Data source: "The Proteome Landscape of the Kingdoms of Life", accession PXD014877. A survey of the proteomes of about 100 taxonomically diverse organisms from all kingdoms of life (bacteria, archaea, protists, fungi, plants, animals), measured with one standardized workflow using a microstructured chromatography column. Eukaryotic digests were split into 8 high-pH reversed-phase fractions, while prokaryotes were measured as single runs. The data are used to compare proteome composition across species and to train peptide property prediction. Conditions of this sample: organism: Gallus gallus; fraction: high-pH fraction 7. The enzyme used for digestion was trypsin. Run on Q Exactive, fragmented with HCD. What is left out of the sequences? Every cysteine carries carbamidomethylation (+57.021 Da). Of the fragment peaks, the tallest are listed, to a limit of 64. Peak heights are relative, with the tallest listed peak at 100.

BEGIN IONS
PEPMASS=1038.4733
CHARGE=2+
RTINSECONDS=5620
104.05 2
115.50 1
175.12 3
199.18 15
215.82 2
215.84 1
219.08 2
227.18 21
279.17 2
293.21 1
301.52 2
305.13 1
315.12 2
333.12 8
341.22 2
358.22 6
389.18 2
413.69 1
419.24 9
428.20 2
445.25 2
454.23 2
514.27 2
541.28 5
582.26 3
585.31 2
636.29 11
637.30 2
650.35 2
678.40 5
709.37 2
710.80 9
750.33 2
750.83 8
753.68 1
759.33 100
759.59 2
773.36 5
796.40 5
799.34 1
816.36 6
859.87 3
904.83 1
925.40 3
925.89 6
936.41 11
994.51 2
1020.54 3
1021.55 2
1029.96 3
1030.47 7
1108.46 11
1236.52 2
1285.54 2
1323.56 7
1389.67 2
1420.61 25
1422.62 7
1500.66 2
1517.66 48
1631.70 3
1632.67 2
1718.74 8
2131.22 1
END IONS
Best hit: IIMSNPPSQGDYHGCPFR (prob. 0.99)
Mods: only the fixed ones
Elemental formula: C90H134N26O27S2
Monoisotopic mass: 2074.9353 Da
Mass error: -1.6 ppm
Matched intensity: 80%
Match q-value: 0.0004
Observed mass: 2074.932 Da
Peaks accounted for: 759.33 y13²⁺; 1517.66 y13; 1420.61 y12; 227.18 b2; 199.18 a2; 1108.46 y9; 636.29 y5; 936.41 y7; 419.24 y3; 710.80 y12²⁺; 333.12 internal-MSN; 1718.74 y15; 750.83 y13-NH3²⁺; 1323.56 y11; 358.22 b3; 816.36 y14²⁺; 773.36 y6; 541.28 b5-H2O; 175.12 y1; 859.87 y15²⁺; 1029.96 p-NH3²⁺; 1631.70 y14; 925.40 y16²⁺; 1236.52 y10; 1500.66 y13-NH3; 445.25 b4; 219.08 internal-MS; 750.33 y13-H2O²⁺; 104.05 immonium M